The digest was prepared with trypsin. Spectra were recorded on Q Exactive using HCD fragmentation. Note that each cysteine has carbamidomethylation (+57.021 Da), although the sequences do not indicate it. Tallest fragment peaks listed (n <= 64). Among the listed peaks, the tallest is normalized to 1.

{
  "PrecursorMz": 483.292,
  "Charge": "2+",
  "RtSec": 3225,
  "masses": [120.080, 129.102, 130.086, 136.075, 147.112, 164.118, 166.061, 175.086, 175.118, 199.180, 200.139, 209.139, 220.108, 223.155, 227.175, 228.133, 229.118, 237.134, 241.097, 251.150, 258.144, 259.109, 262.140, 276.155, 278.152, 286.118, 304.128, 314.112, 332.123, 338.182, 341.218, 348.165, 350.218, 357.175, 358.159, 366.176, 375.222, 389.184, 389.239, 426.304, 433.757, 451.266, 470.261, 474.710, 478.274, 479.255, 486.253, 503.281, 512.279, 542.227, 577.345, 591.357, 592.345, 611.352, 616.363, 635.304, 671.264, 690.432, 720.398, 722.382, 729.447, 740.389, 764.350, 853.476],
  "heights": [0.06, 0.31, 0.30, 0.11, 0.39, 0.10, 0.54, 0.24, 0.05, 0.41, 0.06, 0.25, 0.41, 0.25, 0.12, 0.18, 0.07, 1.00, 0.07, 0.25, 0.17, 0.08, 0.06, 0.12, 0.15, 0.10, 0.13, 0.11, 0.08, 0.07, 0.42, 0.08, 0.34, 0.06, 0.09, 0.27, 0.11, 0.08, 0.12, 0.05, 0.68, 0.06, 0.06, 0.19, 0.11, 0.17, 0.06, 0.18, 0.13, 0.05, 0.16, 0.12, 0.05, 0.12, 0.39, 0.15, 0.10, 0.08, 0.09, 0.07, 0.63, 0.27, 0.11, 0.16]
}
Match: VHIINLEK
Estimated confidence: almost certain
Modifications: none | Chemical formula: C44H76N12O12 | Matched intensity: 59% | Backbone bonds with an ion: 7 of 7 | Precursor neutral mass: 964.569 Da | Stretches of unproven order: none
Explained peaks:
147.11 y1
276.16 y2
389.24 y3
503.28 y4
616.36 y5
729.45 y6
433.76 y7^2+
237.13 b2
350.22 b3
577.35 b5
690.43 b6
129.10 y1-18
130.09 y1-17
258.14 y2-18
486.25 y4-17
209.14 a2
199.18 int(II-28)
200.14 int(IN-28)
223.16 int(HI-28)
227.18 int(II)
228.13 int(IN)
251.15 int(HI)
341.22 int(IIN)
357.18 int(NLE)
470.26 int(INLE)
478.27 int(HIIN)